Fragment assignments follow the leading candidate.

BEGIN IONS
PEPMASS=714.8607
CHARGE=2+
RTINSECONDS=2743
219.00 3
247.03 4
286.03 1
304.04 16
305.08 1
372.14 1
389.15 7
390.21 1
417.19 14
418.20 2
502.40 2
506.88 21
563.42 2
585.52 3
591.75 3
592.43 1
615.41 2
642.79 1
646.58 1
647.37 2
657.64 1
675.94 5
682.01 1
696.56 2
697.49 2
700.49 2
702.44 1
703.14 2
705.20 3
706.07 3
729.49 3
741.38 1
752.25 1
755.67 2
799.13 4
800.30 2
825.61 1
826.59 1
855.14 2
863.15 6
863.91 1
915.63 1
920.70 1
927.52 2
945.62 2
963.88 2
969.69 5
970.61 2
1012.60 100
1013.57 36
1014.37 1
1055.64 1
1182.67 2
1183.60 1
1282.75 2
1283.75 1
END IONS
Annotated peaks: 219.00 = a(2); 247.03 = b(2); 304.04 = b(3); 389.15 = a(4); 417.19 = b(4); 418.20 = b(4) M+1; 506.88 = y(9)++; 563.42 = y(10)++; 591.75 = y(11)++; 706.07 = precursor-H2O++; 729.49 = y(6); 1012.60 = y(9); 1013.57 = y(9) M+1
ID: DMGLPDANIQQVK (prob. 99%)
PTMs: none | Elemental formula: C60H101N17O21S | Precursor error: -0.7 ppm | Bond coverage: 4 of 12

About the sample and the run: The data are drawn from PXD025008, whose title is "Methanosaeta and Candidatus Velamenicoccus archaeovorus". Experimental condition: run type: fraction series; organism: Methanosaeta and Candidatus Velamenicoccus archaeovorus (enrichment culture); material: cells; medium: methanogenic medium with limonene as carbon source; extract: 10 000 S pellet (10kS cells); fraction: gel slice 02. Protease used: trypsin. Measured on LTQ Orbitrap Velos (CID). MS2 resolution: low (0.5 m/z tolerance).